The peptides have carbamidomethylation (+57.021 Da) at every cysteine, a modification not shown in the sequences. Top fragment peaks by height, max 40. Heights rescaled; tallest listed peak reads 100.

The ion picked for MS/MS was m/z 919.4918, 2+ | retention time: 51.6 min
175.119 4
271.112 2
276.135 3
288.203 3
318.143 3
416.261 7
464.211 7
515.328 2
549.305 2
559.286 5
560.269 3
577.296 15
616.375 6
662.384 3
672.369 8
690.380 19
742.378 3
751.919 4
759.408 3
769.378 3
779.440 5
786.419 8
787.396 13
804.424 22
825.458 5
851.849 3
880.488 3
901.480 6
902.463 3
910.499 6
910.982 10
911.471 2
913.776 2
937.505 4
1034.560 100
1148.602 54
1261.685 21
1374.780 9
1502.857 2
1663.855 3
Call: TSFQLLNPGTYTVQIR (0.99)
Modified residues: none
Calculated mass: 1836.9734 Da
Precursor error: -2.4 ppm
Neutral mass: 1836.969 Da
Residues the ladder does not order: T1-S2
Interpreted peaks:
175.119 y1
276.135 internal FQ
288.203 y2
318.143 b3-H2O
416.261 y3
464.211 b4
515.328 y4
549.305 a5
559.286 b5-H2O
560.269 b5-NH3
577.296 b5
616.375 y5
662.384 a6
672.369 b6-H2O
690.380 b6
751.919 y13^2+
779.440 y6
786.419 b7-H2O
787.396 b7-NH3
804.424 b7
825.458 y14^2+
880.488 y7
901.480 b8
910.982 precursor-NH3^2+
937.505 y8
1034.560 y9
1148.602 y10
1261.685 y11
1374.780 y12
1663.855 b15

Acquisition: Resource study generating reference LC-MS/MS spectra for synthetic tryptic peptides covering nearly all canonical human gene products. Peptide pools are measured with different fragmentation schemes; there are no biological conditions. Conditions of this sample: run type: standard. Frag. method: HCD. Origin: chemical peptide synthesis.